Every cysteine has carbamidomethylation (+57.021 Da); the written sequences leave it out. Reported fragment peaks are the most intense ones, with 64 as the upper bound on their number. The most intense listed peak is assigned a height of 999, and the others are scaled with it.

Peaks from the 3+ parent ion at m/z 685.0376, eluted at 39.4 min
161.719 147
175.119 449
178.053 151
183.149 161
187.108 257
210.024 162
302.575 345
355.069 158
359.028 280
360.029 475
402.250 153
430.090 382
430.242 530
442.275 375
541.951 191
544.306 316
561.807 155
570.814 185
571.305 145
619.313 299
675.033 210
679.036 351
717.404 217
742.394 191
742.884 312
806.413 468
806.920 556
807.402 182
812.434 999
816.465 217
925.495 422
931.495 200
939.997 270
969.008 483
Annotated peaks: 175.119 [y1] | 187.108 [b2] | 430.242 [b4] | 442.275 [y4] | 544.306 [y9++] | 561.807 [b10++] | 619.313 [b11++] | 679.036 [p-H2O+++] | 717.404 [y6] | 742.394 [b13++] | 806.413 [b14++] | 806.920 [b14++ 13C] | 812.434 [y14++] | 816.465 [y7] | 925.495 [y16-NH3++] | 931.495 [y8] | 939.997 [b17++] | 969.008 [y17-NH3++]
Proposed peptides:
  VSSRPPNVERDVFQPLGR - 0.99
Intensity explained: 65% | Bonds covered: 9 of 17 | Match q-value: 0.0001 | Protein: Nephrocystin 3-like N-terminal domain-containing protein (ASPBRDRAFT_162737, A0A1L9U5M6) | Location: 574-591 | Stretches of unproven order: V1-S2, S3-R4, P5-E9, P15-G17

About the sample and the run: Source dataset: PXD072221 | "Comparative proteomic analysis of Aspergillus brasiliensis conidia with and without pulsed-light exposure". Taxonomy: Aspergillus brasiliensis CBS 101740. Proteolysis: trypsin. Analysis was carried out on Q Exactive HF.